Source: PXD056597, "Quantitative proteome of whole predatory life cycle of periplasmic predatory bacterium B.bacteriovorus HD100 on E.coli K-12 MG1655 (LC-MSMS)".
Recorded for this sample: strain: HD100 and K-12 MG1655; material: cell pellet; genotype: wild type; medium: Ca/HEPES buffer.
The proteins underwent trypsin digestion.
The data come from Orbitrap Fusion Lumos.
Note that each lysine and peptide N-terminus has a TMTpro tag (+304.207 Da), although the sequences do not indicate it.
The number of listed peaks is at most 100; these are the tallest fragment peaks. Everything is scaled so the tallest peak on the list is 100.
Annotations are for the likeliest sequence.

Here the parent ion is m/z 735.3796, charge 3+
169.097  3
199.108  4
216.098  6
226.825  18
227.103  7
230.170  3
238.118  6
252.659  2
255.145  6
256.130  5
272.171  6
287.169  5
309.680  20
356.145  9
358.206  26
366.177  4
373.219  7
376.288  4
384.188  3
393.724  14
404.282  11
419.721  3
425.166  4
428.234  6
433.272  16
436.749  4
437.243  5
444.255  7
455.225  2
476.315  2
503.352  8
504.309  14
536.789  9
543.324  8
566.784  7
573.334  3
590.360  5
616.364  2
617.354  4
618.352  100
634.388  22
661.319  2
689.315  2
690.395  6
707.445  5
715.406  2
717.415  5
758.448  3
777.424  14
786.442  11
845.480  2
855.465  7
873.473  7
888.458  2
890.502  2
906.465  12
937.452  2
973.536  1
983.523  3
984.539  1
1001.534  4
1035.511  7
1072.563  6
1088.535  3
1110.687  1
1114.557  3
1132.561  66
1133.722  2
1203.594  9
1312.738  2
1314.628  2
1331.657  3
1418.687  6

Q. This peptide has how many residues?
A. 18 amino acid residues.

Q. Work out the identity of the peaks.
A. 272.171 y2; 373.219 y3; 444.255 y4; 543.324 y5; 690.395 y6; 777.424 y7; 906.465 y8; 1035.511 y9; 1132.561 y10; 566.784 y10++; 1203.594 y11; 1331.657 y12; 1418.687 y13; 433.272 b1; 504.309 b2; 618.352 b3; 715.406 b4; 786.442 b5; 873.473 b6; 1001.534 b7; 1072.563 b8; 255.145 y2-NH3; 888.458 y8-H2O; 1114.557 y10-H2O; 1314.628 y12-NH3; 855.465 b6-H2O; 983.523 b7-H2O; 476.315 a2; 590.360 a3; 758.448 a5; 845.480 a6; 973.536 a7; 169.097 PA internal; 199.108 TP internal; 216.098 SQ internal; 227.103 PE internal; 238.118 PAS-H2O internal; 256.130 PAS internal; 356.145 PEE internal; 384.188 PASQ internal; 455.225 PASQA internal; 689.315 PEESFV internal

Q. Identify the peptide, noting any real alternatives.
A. QANPASQAPEESFVATPR
Probability: 99%

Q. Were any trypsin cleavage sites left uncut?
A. The peptide contains none.